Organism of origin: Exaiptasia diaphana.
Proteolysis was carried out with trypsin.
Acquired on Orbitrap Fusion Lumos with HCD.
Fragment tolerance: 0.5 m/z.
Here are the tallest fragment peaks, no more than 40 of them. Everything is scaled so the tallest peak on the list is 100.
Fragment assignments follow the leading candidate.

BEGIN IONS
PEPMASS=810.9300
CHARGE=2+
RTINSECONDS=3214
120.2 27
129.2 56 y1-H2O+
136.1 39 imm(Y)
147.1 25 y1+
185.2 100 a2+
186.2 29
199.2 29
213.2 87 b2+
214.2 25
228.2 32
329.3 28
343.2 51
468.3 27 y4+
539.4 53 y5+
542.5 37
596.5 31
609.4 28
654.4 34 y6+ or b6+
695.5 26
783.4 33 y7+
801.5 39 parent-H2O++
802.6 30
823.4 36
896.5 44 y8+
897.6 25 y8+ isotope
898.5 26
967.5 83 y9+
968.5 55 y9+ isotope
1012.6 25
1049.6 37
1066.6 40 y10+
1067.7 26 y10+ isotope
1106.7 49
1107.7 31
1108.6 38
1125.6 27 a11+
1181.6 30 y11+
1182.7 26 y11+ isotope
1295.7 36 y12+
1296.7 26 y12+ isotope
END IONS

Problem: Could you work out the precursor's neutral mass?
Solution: Applying (m/z − 1.00728) × 2 yields 1619.845 Da.

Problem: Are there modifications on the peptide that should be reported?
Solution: No modification to report.

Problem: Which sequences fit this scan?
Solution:
1. LVINDVALEDAGTYK (0.99)

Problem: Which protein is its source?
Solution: non-specific serine/threonine protein kinase (A0A913YCT5), residues 13763 to 13777.